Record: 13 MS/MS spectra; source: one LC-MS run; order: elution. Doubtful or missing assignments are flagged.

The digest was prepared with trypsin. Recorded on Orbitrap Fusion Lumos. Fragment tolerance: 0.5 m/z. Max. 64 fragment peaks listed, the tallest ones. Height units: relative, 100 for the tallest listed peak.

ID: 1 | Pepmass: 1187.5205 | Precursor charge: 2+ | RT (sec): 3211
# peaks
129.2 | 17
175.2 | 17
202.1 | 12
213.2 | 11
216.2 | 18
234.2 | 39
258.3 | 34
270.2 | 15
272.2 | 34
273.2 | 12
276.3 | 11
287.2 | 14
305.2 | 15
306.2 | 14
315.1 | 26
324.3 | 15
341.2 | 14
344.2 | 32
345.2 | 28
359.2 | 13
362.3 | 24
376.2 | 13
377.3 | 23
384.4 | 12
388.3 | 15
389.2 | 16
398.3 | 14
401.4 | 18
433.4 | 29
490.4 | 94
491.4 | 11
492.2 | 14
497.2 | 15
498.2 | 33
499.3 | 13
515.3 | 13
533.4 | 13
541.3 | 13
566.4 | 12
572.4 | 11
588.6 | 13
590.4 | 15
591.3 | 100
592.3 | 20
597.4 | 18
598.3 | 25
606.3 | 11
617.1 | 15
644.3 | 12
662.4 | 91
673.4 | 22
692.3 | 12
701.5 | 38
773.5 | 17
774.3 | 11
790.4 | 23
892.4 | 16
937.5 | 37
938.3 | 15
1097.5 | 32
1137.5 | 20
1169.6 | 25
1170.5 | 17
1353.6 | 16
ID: SGIGW[Dioxidation]TGSGGEQQC[Carbamidomethyl]FQATGAQSK
Assignment confidence: 90%
Formula: C97H148N30O38S | Cleavages seen: 13 of 22
What each peak is:
591.3  y6+
490.4  y5+
662.4  y7+
234.2  y2+
937.5  y9+
258.3  b3+
1097.5  y10+
344.2  y3-H2O+
433.4  y4+
315.1  b4+
362.3  y3+
790.4  y8+
592.3  y6+ isotope
216.2  y2-H2O+
129.2  y1-H2O+
1353.6  y12+
892.4  b10+
938.3  y9+ isotope
287.2  a4+
515.3  b5-H2O+
491.4  y5+ isotope
606.3  a6+

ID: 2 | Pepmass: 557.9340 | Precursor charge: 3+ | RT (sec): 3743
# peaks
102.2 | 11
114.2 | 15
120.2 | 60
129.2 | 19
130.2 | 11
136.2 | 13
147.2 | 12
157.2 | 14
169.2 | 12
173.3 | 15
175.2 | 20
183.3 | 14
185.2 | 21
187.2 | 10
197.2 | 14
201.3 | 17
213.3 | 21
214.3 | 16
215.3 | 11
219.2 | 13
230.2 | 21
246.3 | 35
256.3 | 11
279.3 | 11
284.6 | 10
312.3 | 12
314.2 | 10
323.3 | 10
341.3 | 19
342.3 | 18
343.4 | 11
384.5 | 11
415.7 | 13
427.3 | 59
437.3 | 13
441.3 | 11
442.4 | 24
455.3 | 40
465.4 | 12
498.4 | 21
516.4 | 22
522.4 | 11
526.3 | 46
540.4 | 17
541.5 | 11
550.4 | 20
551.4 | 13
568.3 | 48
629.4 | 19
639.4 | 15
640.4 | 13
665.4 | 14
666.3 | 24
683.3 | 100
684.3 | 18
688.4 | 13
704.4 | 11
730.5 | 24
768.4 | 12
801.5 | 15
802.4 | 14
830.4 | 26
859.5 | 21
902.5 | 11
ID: [Delta:H(2)C(2)]-LGDDVLEAEM[Oxidation]PVDAR
Assignment confidence: 90%
Cleavages seen: 9 of 14
What each peak is:
427.3  b4+
526.3  b5+
246.3  y2+
175.2  y1+
540.4  y5-NH3+
639.4  b6+
197.2  b2+
169.2  a2+
312.3  b3+
768.4  b7+
704.4  y6+

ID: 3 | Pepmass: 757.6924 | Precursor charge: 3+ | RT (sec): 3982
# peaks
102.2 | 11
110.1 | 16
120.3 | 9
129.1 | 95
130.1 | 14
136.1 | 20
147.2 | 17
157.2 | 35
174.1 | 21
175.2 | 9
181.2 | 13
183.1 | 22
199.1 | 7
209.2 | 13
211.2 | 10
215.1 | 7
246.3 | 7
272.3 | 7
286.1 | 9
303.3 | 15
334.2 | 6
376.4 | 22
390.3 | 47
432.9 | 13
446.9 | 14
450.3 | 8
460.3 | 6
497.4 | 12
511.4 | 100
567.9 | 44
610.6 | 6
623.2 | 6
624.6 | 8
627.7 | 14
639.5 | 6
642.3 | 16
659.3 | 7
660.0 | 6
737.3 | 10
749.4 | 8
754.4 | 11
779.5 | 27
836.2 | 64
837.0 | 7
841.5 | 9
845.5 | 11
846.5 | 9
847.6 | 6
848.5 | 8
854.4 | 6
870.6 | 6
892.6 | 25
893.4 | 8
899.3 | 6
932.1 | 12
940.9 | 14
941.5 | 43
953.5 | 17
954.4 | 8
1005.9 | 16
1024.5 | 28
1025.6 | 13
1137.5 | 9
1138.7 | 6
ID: VGLEAMATM[Oxidation]TIDELSGGQ[Deamidated]FQR
Assignment confidence: 10%
Close rivals: VGLEAM[Oxidation]ATMTIDELSGGQ[Deamidated]FQR (10%); VGLEAMATM[Oxidation]TIDELSGGQFQR via the M+1 peak (5%)
What each peak is for the leading candidate:
511.4  b10++
129.1  a2+
836.2  y15++
567.9  b11++
157.2  b2+ or y1-H2O+
303.3  y2+
737.3  b14-H2O++
1137.5  y10+
120.3  Imm-F
286.1  y2-NH3+
450.3  y3+
1138.7  y10+ isotope

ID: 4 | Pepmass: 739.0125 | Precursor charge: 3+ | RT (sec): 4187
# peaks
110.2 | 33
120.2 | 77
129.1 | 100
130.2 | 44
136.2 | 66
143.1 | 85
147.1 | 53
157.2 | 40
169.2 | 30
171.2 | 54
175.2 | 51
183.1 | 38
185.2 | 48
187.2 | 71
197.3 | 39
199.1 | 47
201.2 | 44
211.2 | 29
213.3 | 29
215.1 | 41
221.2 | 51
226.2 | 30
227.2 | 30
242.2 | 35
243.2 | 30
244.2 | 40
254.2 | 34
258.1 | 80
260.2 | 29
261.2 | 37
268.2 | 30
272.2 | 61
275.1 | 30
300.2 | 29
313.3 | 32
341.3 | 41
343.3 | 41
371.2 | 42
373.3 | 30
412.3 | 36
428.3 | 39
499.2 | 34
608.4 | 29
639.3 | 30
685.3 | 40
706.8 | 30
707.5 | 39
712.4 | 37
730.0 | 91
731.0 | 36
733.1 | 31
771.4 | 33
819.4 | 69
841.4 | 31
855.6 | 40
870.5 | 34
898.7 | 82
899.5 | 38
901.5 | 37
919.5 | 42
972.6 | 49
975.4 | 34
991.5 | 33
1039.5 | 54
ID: GLTFDSGGISIKPSEGM[Oxidation]DEMK
Assignment confidence: 80%
Close rivals: GLTFDSGGISIKPAEGM[Dioxidation]DEMK (5%)
What each peak is for the leading candidate:
143.1  a2+
120.2  Imm-F
272.2  b3+
1039.5  y9+
171.2  b2+
147.1  y1+
972.6  y18++
855.6  y7+
244.2  a3+
733.1  parent-H2O+++
841.4  y16++
260.2  y2-H2O+

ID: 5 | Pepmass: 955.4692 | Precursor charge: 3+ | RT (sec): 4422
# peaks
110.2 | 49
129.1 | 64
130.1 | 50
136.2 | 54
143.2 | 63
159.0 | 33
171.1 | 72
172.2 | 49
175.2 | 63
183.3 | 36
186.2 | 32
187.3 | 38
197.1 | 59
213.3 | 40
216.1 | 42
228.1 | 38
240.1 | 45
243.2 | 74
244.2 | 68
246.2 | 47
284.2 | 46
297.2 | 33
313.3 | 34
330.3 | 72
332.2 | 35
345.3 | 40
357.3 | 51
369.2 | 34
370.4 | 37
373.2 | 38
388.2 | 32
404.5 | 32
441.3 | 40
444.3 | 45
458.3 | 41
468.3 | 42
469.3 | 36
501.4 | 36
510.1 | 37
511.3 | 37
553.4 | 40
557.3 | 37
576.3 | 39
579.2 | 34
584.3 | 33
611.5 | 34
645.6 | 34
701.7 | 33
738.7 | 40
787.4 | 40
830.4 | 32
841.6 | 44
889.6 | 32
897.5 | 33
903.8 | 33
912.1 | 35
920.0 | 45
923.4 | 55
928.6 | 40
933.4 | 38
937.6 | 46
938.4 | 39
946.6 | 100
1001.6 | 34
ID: not identified

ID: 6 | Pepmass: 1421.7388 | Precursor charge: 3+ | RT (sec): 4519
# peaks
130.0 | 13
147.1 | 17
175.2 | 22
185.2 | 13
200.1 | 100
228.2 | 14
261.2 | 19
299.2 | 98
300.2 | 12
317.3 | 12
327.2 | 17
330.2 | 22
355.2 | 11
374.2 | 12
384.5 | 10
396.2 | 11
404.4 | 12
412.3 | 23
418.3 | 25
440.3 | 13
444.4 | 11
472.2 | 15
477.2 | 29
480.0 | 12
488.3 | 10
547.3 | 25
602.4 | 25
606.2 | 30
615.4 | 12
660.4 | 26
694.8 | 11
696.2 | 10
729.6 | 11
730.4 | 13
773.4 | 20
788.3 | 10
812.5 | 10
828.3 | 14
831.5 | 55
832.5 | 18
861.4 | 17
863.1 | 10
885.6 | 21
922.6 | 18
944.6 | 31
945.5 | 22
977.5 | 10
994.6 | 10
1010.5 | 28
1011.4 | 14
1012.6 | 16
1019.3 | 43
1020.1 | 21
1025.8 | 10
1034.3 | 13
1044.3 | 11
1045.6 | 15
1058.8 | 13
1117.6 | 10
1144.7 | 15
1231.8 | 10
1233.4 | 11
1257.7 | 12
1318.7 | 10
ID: unknown

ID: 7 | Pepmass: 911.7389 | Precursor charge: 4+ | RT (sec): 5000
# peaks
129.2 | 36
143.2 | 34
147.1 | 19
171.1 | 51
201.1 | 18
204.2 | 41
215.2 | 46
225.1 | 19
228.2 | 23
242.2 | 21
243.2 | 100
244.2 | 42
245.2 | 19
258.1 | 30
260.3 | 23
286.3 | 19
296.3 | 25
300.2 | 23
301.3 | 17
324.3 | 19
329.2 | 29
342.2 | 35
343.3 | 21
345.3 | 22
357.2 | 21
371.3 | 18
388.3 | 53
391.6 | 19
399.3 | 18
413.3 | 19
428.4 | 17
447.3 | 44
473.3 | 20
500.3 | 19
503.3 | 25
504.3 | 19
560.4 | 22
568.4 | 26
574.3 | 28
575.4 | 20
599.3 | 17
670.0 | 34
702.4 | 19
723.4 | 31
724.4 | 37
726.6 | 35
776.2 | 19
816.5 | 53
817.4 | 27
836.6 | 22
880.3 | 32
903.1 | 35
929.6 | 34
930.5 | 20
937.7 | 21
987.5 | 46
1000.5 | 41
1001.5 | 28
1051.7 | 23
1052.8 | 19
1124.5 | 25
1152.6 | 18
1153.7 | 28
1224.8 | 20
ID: VAGEALSRPVVSDGLVLIHTSN[Deamidated]GQLQALNEADGAIK
Assignment confidence: 55%
Close rivals: VAGEALSRPVVSDGLVLIHTSNGQLQ[Deamidated]ALNEADGAIK (5%); VAGEALSRPVVSDGLVLIHTSNGQ[Deamidated]LQALNEADGAIK (5%); VAGEALSRPVVSDGLVLIHTSNGQLQALNEADGAIK via the M+1 peak (5%)
What each peak is for the leading candidate:
388.3  y4+
171.1  b2+
129.2  y1-H2O+
726.6  b15++
143.2  a2+
670.0  b14++
329.2  a4+
574.3  y6+
1153.7  y22++
503.3  y5+
1051.7  b21++ or a11+
228.2  b3+
260.3  y2+
357.2  b4+
242.2  y2-H2O+
776.2  b16++
147.1  y1+
428.4  b5+

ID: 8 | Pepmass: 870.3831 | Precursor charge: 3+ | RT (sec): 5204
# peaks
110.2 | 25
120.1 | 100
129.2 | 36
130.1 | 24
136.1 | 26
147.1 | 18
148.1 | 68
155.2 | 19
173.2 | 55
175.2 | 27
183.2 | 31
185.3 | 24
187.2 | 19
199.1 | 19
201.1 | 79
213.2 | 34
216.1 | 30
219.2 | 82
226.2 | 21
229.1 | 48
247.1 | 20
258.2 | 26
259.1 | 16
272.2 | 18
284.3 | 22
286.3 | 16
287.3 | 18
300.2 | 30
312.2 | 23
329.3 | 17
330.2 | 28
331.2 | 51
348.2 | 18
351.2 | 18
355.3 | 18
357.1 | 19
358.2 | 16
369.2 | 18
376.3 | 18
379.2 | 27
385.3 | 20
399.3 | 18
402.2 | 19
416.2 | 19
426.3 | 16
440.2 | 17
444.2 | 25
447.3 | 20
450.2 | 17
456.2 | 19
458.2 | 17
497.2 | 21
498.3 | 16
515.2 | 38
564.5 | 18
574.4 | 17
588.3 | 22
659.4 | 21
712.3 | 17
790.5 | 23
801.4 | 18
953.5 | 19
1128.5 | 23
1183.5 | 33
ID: not identified

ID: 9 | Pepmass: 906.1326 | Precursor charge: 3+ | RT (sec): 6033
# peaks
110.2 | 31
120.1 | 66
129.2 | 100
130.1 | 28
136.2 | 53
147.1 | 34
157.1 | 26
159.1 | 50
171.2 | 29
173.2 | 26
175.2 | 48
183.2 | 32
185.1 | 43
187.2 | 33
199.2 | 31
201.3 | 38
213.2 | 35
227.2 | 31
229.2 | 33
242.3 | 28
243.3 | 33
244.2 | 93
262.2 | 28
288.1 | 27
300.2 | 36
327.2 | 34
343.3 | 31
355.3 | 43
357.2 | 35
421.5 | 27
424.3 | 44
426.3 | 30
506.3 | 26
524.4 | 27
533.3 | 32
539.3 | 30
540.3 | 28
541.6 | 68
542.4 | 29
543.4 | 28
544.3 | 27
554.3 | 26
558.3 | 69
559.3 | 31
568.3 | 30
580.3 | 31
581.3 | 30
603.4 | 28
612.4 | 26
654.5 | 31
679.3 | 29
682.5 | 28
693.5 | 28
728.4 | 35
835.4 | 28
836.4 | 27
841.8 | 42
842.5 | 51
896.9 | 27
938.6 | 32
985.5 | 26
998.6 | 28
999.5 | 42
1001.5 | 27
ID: no confident match

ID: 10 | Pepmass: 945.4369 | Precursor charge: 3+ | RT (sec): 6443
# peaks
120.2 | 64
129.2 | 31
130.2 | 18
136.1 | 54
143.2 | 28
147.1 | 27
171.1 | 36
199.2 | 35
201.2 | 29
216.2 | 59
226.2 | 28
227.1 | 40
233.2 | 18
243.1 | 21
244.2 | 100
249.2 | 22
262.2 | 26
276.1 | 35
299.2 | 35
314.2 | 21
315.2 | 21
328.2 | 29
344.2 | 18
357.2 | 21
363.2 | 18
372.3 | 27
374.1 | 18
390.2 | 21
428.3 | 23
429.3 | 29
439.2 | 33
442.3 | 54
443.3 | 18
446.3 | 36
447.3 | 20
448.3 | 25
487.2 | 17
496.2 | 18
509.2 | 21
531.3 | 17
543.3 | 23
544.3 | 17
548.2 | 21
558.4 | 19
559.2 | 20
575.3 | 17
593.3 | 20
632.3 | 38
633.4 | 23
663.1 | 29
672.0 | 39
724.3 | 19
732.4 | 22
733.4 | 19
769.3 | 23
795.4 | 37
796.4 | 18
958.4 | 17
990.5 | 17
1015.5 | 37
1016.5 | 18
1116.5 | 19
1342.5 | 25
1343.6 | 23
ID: TNFTFLSYFQNEPETGYYGW[Dioxidation]LPK
Assignment confidence: 85%
Formula: C135H180N28O40 | Cleavages seen: 13 of 22
What each peak is:
244.2  y2+
120.2  Imm-F
216.2  b2+
136.1  Imm-Y
227.1  y2-NH3+
672.0  y11++
632.3  y5+
1015.5  y8+
795.4  y6+
446.3  b4-H2O+
226.2  y2-H2O+
147.1  y1+
1342.5  y11+
1343.6  y11+ isotope
357.2  y3+
593.3  b5-H2O+
1116.5  y9+
724.3  b6+
796.4  y6+ isotope
363.2  b3+
1016.5  y8+ isotope
958.4  y7+
575.3  y4+

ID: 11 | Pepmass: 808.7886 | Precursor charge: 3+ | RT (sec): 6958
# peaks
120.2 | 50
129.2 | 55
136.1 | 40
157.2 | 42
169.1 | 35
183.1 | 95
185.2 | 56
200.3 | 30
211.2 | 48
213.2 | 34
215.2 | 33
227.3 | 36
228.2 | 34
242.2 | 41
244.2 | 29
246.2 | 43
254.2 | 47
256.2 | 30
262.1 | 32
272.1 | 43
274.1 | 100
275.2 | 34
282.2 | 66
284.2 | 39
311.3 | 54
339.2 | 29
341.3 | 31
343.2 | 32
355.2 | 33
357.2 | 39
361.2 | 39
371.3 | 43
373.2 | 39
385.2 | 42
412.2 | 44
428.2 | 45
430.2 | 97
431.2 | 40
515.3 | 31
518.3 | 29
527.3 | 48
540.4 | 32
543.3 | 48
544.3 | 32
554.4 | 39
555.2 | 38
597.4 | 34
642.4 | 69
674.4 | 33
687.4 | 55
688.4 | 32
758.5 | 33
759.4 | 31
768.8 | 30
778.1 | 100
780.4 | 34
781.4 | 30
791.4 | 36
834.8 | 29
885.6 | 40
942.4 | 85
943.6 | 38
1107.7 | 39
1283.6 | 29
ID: no reliable match

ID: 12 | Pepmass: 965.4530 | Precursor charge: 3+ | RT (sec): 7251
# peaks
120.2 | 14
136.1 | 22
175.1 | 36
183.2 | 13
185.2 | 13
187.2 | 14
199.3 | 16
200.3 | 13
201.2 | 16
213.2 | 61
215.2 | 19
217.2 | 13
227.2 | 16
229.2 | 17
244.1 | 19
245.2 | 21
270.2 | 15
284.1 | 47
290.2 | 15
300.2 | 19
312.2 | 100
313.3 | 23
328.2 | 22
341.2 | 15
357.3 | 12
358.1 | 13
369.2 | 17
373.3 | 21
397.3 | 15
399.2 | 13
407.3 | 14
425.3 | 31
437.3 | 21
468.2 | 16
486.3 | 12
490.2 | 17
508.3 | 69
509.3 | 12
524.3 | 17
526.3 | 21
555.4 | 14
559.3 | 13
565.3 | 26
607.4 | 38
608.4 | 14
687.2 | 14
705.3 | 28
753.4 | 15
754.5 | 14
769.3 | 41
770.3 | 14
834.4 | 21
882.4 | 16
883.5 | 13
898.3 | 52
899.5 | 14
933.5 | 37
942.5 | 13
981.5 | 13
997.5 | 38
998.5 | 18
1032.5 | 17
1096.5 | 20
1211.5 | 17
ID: SRASRM[Oxidation]YEFSDMAEVESTLEQLAAR via the M+1 peak
Assignment confidence: 25%
Close rivals: SRASRMYEFSDM[Oxidation]AEVESTLEQLAAR via the M+1 peak (15%)
What each peak is for the leading candidate:
997.5  b8+
175.1  y1+
705.3  b6+
136.1  Imm-Y
244.1  b2+
300.2  y3-NH3+
998.5  b8+ isotope
687.2  y6+
120.2  Imm-F
559.3  y10++

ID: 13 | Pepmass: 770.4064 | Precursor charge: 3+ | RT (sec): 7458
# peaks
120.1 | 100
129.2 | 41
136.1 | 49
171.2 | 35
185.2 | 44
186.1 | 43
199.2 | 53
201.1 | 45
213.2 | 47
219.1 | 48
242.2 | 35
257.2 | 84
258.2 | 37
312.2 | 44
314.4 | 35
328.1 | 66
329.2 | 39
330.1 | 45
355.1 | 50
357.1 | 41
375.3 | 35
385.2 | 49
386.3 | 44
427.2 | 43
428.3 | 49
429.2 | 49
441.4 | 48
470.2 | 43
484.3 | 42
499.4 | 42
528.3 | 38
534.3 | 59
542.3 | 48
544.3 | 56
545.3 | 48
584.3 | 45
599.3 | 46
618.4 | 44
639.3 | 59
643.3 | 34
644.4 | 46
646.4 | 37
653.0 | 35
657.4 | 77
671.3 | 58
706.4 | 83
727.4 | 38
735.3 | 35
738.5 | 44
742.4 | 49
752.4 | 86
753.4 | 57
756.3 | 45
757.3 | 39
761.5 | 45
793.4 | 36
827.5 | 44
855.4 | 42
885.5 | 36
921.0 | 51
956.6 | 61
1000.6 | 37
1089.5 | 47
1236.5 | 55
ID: FAETLFPTITVDTNDVGITVR
Assignment confidence: 85%
Formula: C104H165N25O34 | Cleavages seen: 5 of 20
What each peak is:
120.1  Imm-F
752.4  y14++
219.1  b2+
1089.5  y10+
644.4  y6+
375.3  y3+